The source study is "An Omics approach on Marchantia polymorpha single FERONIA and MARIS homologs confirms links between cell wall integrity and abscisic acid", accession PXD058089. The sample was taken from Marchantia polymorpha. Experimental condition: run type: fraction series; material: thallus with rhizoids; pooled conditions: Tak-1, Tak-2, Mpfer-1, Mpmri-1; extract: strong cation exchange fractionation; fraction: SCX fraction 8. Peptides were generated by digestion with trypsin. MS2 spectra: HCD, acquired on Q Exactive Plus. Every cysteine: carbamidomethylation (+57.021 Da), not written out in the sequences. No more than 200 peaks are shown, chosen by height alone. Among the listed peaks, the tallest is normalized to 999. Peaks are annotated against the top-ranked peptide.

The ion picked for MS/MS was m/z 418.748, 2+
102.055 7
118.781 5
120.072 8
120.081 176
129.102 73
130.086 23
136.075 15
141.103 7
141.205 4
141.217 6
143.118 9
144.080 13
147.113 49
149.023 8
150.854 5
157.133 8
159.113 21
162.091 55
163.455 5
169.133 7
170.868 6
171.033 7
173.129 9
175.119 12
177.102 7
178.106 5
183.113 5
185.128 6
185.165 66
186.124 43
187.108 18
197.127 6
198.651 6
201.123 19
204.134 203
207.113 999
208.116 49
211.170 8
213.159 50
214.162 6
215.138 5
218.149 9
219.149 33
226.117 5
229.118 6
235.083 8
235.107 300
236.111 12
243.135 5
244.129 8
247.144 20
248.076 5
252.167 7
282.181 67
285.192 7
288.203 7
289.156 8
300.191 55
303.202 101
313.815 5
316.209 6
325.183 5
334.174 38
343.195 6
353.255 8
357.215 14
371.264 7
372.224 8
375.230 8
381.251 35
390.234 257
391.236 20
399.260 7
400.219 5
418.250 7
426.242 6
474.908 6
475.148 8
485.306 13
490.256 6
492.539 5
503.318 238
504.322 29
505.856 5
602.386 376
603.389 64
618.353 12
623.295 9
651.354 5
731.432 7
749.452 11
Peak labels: 147.113: y1; 204.134: y2; 303.202: y3; 390.234: y4; 503.318: y5; 602.386: y6; 749.452: y7; 375.230: y7²⁺; 235.107: b2; 334.174: b3; 129.102: y1-H2O; 130.086: y1-NH3; 186.124: y2-H2O; 187.108: y2-NH3; 285.192: y3-H2O; 372.224: y4-H2O; 485.306: y5-H2O; 207.113: a2; 173.129: internal-IS-CO; 183.113: internal-IS-H2O; 185.165: internal-VI-CO; 201.123: internal-IS; 213.159: internal-VI; 219.149: internal-FV-CO; 226.117: internal-SVG-H2O; 244.129: internal-SVG; 247.144: internal-FV; 282.181: internal-VIS-H2O; 300.191: internal-VIS; 357.215: internal-ISVG; 399.260: internal-VISV; 120.081: F immonium; 208.116: a2 iso1; 214.162: internal-VI iso1; 236.111: b2 iso1; 391.236: y4 iso1; 504.322: y5 iso1; 603.389: y6 iso1
Proposed sequence: SFVISVGK (secure)
Modifications: none
Formula: C39H65N9O11
Calculated monoisotopic mass: 835.4804 Da
Explained intensity: 88%
Bond coverage: 7 of 7